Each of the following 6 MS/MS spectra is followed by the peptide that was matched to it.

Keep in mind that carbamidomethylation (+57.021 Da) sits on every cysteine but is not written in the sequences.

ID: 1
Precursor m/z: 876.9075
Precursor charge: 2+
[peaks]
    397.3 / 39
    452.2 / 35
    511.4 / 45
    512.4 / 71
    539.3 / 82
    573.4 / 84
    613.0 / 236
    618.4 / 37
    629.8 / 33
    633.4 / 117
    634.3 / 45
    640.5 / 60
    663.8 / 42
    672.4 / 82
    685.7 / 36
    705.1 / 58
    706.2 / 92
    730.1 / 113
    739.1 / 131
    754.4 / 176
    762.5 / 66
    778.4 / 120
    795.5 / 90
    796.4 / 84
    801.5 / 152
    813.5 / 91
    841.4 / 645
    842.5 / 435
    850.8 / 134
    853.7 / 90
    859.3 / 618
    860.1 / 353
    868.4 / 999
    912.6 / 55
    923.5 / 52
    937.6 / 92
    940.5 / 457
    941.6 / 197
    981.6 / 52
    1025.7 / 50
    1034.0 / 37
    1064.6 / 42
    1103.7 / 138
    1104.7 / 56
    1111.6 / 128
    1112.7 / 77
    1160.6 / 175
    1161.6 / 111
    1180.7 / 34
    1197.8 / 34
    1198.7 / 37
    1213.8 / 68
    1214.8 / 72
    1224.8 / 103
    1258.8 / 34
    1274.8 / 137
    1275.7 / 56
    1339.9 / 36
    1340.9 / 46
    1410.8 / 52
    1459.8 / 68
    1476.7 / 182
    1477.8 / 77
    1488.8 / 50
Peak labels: 452.2 (y_4), 539.3 (y_5 +S), 640.5 (y_6 +T), 754.4 (y_7 +N), 841.4 (y_8 +S), 940.5 (y_9 +V), 1103.7 (y_10 +Y), 1160.6 (y_11 +G), 1274.8 (y_12 +N), 1476.7 (y_14 +SD), 739.1 (y_14(2+)), 813.5 (b_7), 912.6 (b_8 +V), 923.5 (y_9-17), 1459.8 (y_14-17), 730.1 (y_14-18(2+)), 633.4 (b_6-17), 981.6 (b_9-18), 1488.8 (b_14-17), 634.3 (b_6-17 isotope), 842.5 (y_8 isotope), 941.6 (y_9 isotope), 1104.7 (y_10 isotope), 1161.6 (y_11 isotope), 1275.7 (y_12 isotope)
Match: LYSDNGYVSNTSGFTK
Estimated confidence: 99%
Alternatives: -
Calculated monoisotopic mass: 1751.8002 Da | Backbone bonds with an ion: 10 of 15 | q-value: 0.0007 | Protein: Acetyltransferase, GNAT family protein (NWMN_1933, A0A0H3KHU0) | Precursor neutral mass: 1751.800 Da

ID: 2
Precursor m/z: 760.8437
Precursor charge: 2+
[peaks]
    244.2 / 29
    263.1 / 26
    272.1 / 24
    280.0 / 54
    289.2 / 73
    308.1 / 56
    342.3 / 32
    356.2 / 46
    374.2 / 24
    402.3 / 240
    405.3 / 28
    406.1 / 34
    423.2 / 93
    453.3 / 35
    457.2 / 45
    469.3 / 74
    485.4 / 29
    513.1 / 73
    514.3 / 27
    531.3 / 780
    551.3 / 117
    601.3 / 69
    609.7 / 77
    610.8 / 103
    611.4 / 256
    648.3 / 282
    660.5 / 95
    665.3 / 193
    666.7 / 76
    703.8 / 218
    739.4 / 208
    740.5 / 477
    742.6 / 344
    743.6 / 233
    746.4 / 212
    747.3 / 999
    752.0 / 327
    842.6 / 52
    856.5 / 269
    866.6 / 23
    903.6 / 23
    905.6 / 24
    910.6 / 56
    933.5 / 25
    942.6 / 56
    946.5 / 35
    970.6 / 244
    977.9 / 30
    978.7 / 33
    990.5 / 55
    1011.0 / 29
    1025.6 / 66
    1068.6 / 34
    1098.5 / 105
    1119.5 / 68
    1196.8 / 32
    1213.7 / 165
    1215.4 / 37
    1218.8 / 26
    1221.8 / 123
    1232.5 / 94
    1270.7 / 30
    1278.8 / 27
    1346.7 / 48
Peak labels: 289.2 (y_2 +NR), 402.3 (y_3 +I), 531.3 (y_4 +E), 660.5 (y_5 +E), 856.5 (y_7 +VP), 970.6 (y_8 +N), 1098.5 (y_9 +Q), 1213.7 (y_10 +D), 308.1 (b_2 +CF), 423.2 (b_3 +D), 551.3 (b_4 +Q), 665.3 (b_5 +N), 990.5 (b_8 +VPE), 1119.5 (b_9 +E), 1232.5 (b_10 +I), 1346.7 (b_11 +N), 272.1 (y_2-17), 739.4 (y_6-18), 406.1 (b_3-17), 648.3 (b_5-17), 746.4 (b_6-18), 747.3 (b_6-17), 752.0 (precursor-18(2+))
Match: CFDQNVPEEINR
Estimated confidence: 99%
Alternatives: -
Calculated monoisotopic mass: 1519.6725 Da | Backbone bonds with an ion: 9 of 11 | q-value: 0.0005 | Protein: Capsular polysaccharide synthesis enzyme CapG (capG, A0A0H3K5M7) | Precursor neutral mass: 1519.673 Da

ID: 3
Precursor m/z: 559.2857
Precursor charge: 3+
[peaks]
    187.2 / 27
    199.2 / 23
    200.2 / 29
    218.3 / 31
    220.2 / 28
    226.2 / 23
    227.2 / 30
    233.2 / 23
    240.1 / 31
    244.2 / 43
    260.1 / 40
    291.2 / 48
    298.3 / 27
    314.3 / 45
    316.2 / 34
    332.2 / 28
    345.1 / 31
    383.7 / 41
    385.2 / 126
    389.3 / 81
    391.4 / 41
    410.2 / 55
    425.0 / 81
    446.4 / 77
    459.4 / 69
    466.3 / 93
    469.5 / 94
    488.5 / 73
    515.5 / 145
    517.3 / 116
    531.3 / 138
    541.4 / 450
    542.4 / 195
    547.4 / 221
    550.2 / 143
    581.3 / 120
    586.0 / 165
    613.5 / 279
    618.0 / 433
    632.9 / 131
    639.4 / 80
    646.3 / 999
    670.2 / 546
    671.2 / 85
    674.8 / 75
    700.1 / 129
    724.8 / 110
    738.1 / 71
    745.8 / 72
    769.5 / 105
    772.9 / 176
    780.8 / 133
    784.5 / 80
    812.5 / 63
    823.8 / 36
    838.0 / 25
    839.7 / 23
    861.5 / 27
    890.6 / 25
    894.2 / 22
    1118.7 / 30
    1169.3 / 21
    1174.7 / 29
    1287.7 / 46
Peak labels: 260.1 (y_2 +KL), 389.3 (y_3 +E), 674.8 (y_11(2+)), 784.5 (b_7), 466.3 (b_8(2+) +F), 1287.7 (b_11 +DQI), 772.9 (b_13(2+) +EK), 383.7 (b_7-18(2+)), 700.1 (b_12-18(2+))
Match: ETPVEVEFDQIEKL
Estimated confidence: 90%
Alternatives: -
Calculated monoisotopic mass: 1674.8352 Da | Backbone bonds with an ion: 6 of 13 | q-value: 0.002 | Protein: Transcription termination/antitermination protein NusG (nusG, P0C1S3) | Precursor neutral mass: 1674.835 Da

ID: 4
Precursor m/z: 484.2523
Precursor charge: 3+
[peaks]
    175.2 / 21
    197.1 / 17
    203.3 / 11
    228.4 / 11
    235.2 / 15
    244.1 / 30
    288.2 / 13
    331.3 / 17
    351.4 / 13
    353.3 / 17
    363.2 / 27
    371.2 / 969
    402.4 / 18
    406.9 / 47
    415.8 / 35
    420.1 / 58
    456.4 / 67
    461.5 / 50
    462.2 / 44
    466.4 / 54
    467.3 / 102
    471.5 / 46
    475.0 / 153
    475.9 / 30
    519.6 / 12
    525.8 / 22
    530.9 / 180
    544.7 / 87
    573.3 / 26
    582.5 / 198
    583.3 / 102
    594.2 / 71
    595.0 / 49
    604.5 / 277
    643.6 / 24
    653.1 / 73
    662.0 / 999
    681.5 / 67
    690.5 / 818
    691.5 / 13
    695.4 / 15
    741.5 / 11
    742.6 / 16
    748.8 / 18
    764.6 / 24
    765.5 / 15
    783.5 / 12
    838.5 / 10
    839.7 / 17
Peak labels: 573.3 (y_5), 415.8 (y_7(2+) +EK), 530.9 (y_9(2+) +TE), 604.5 (y_10(2+) +F), 662.0 (y_11(2+) +D), 690.5 (y_12(2+) +G), 244.1 (b_3 +AGD), 406.9 (y_7-18(2+)), 471.5 (y_8-18(2+)), 681.5 (y_12-18(2+))
Match: AGDFTEEKLELAK
Estimated confidence: 99%
Alternatives: -
Calculated monoisotopic mass: 1449.7351 Da | Backbone bonds with an ion: 6 of 12 | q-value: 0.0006 | Protein: Uncharacterized protein (NWMN_1187, A0A0H3KCG1) | Precursor neutral mass: 1449.735 Da

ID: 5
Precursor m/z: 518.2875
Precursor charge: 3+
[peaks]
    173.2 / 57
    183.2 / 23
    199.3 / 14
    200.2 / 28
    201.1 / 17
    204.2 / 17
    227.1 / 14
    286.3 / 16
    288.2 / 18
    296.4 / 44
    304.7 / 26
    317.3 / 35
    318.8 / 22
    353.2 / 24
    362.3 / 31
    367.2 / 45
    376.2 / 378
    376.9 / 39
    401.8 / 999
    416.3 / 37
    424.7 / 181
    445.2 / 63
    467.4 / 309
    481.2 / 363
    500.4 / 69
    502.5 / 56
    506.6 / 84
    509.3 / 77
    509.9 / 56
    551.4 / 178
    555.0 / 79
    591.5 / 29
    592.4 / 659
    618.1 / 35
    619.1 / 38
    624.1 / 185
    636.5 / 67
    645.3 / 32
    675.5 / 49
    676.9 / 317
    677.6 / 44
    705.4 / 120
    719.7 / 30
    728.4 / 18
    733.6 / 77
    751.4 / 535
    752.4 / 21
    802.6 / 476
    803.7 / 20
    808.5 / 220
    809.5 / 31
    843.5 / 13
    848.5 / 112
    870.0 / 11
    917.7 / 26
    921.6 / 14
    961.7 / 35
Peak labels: 204.2 (y_2 +GK), 317.3 (y_3 +I), 592.4 (y_5 +FQ), 705.4 (y_6 +I), 802.6 (y_7 +P), 401.8 (y_7(2+)), 917.7 (y_8 +D), 676.9 (y_12(2+)), 636.5 (b_6), 318.8 (b_6(2+)), 751.4 (b_7 +D), 376.2 (b_7(2+)), 848.5 (b_8 +P), 424.7 (b_8(2+)), 961.7 (b_9 +I), 481.2 (b_9(2+)), 555.0 (b_10(2+) +F), 619.1 (b_11(2+) +Q), 675.5 (b_12(2+) +I), 183.2 (b_2-18), 173.2 (a_2), 752.4 (b_7 isotope), 803.7 (y_7 isotope)
Match: SLAHNIDPIFQIGK
Estimated confidence: 99%
Alternatives: -
Calculated monoisotopic mass: 1551.8409 Da | Backbone bonds with an ion: 8 of 13 | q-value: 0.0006 | Protein: Uncharacterized protein (NWMN_1497, A0A0H3K8F9) | Precursor neutral mass: 1551.841 Da

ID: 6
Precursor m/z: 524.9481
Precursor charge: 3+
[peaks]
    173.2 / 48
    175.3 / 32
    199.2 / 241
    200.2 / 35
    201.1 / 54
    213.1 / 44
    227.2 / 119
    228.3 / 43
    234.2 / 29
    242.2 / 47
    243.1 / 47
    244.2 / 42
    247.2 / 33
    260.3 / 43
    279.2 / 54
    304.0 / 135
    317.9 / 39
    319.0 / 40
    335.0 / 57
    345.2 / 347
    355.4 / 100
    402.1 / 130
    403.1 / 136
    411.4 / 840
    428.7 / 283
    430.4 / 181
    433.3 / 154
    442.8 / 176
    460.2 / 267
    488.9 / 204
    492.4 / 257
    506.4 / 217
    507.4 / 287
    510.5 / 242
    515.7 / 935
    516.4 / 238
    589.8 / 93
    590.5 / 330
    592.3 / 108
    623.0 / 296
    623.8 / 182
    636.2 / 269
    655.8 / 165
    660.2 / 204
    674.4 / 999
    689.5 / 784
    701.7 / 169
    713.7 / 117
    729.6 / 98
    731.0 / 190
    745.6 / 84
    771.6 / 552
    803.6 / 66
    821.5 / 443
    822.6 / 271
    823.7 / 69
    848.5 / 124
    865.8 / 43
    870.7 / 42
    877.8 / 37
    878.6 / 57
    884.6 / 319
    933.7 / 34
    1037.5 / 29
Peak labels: 234.2 (y_2 +SK), 430.4 (y_4 +PV), 590.5 (y_5 +C), 689.5 (y_6 +V), 345.2 (y_6(2+)), 402.1 (y_7(2+) +I), 242.2 (b_2 +KI), 355.4 (b_3 +I), 771.6 (b_7), 884.6 (b_8 +I), 442.8 (b_8(2+)), 492.4 (b_9(2+) +V)
Match: KIIDDEGIVCPVSK
Estimated confidence: 99%
Alternatives: -
Calculated monoisotopic mass: 1571.8229 Da | Backbone bonds with an ion: 7 of 13 | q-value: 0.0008 | Protein: Glycine--tRNA ligase (glyQS, A6QHA8) | Precursor neutral mass: 1571.822 Da

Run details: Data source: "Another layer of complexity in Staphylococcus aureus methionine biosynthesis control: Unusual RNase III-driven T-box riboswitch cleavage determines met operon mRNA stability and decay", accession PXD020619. Origin (species): Staphylococcus aureus subsp. aureus str. Newman. Enzyme used for proteolysis: trypsin. Fragments were measured at unit resolution, so match them within 0.5 m/z.